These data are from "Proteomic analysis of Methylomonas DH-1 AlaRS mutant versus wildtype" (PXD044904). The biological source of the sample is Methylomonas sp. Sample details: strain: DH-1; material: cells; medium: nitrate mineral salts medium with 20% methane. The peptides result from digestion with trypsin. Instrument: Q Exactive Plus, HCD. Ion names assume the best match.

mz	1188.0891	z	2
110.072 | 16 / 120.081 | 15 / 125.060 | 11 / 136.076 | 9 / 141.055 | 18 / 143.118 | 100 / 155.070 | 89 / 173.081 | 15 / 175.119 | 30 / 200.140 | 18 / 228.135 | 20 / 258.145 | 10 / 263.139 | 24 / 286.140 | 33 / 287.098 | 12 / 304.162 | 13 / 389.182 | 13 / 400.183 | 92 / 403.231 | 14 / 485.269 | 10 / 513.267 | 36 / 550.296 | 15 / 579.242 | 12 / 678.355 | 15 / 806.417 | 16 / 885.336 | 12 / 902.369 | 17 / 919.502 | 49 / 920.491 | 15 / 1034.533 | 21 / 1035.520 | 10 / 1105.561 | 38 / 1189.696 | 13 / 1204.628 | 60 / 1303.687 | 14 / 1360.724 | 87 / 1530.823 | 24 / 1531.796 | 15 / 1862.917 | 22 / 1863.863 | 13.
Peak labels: Imm-F 120.081, a1 143.118, y1 175.119, int. NL-CO 200.140, int. NL 228.135, a2 258.145, b2 286.140, y2 304.162, b3 400.183, y3 403.231, a4 485.269, b4 513.267, y4 550.296, y5 678.355, y6 806.417, b8-NH3 885.336, b8 902.369, y7 919.502, y8 1034.533, y9 1105.561, y10 1204.628, y12 1360.724, y14 1530.823, y17 1862.917
Peptide call: (cam)-IDNLGC(cam)DGIGVVADLQQFVER - 0.75